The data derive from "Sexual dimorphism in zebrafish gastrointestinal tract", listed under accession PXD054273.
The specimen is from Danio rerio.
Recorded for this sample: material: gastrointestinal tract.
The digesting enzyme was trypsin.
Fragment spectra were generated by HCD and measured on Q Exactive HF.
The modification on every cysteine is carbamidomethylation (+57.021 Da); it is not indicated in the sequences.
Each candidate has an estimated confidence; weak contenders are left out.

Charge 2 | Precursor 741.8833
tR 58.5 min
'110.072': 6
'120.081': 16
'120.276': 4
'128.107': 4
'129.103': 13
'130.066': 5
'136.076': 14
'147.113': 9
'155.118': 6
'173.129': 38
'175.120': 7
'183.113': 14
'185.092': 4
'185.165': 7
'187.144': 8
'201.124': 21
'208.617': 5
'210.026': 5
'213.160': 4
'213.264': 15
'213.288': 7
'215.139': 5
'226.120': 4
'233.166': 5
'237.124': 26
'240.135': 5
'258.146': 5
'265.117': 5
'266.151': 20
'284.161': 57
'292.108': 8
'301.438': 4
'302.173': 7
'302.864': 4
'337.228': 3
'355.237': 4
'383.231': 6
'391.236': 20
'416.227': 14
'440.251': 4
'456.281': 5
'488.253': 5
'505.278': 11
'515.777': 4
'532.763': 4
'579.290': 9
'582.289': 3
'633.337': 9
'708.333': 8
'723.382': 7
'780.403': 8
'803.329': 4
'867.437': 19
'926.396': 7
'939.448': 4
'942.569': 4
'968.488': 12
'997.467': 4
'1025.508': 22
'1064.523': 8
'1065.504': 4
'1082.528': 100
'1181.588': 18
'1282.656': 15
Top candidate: VTTVGGTSFQNPFK [0.99]
Mods: none | Matched intensity: 63% | Bond coverage: 11 of 13 | Termini: one end was not made by the enzyme
Ion assignments: 120.081 (F immonium), 129.103 (y1-H2O), 147.113 (y1), 173.129 (a2), 183.113 (b2-H2O), 201.124 (b2), 240.135 (int(TVG-H2O)), 258.146 (int(TVG)), 284.161 (b3-H2O), 302.173 (b3), 383.231 (b4-H2O), 391.236 (y3), 440.251 (b5-H2O), 488.253 (y4-NH3), 505.278 (y4), 532.763 (y10-H2O 2+), 633.337 (y5), 780.403 (y6), 867.437 (y7), 968.488 (y8), 1025.508 (y9), 1064.523 (y10-H2O), 1065.504 (y10-NH3), 1082.528 (y10), 1181.588 (y11), 1282.656 (y12)